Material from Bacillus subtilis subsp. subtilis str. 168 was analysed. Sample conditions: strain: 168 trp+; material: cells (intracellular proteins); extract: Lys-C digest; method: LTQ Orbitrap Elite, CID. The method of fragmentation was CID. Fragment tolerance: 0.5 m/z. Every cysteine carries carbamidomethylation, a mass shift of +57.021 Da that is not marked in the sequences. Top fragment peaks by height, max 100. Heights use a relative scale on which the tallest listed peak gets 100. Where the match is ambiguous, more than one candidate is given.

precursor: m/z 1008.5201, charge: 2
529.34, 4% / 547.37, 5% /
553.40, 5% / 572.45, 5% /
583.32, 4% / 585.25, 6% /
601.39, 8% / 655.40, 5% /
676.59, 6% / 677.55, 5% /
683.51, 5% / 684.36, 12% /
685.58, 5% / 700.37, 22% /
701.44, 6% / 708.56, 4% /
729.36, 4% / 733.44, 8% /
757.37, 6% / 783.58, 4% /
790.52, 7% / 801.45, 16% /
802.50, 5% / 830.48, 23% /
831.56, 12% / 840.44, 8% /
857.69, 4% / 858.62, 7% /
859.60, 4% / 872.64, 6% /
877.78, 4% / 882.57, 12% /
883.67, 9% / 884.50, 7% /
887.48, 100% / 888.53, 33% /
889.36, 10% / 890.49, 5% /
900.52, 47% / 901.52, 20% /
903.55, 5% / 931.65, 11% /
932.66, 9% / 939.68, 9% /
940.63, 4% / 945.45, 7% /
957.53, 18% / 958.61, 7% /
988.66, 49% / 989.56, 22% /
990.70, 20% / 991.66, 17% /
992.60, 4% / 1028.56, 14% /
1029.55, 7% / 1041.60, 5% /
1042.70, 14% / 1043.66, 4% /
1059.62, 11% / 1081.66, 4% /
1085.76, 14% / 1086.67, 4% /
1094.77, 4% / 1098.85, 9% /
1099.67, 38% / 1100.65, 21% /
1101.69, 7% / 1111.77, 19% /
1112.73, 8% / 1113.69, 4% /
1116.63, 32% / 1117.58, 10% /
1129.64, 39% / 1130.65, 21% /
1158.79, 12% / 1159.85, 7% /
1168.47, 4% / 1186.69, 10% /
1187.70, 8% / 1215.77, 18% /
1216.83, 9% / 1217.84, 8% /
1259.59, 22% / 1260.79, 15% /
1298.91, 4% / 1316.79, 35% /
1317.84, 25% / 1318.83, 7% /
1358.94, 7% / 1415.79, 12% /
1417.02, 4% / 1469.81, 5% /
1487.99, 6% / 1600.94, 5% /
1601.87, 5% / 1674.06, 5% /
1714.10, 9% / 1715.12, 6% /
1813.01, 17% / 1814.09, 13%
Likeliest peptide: none found